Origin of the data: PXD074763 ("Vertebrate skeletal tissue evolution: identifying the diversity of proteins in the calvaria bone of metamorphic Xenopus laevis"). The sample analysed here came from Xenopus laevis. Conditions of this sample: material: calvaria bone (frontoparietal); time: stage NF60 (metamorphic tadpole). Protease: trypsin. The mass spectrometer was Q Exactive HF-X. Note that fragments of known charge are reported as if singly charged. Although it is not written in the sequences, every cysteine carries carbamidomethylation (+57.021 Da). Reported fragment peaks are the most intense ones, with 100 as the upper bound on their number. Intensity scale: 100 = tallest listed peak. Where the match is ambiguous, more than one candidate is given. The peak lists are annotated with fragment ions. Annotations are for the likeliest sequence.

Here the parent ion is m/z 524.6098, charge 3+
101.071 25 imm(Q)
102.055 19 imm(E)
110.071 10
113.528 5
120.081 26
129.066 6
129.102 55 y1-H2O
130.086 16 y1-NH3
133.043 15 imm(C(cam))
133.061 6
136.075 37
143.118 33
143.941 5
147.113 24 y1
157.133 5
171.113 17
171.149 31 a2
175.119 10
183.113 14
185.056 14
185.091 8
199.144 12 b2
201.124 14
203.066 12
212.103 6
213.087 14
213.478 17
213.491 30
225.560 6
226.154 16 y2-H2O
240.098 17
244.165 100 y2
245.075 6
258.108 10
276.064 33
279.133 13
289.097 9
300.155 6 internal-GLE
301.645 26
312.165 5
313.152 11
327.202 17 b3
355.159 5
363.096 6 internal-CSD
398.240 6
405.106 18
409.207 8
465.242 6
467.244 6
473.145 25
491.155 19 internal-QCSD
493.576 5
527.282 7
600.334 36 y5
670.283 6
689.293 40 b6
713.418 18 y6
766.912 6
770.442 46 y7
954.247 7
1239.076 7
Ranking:
1) VVQCSDIGLEQVPK (confident)
Modified residues: only the fixed ones
Intensity explained: 48%
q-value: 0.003
Observed mass: 1570.808 Da
Residues the ladder does not order: C4-D6, E10-V12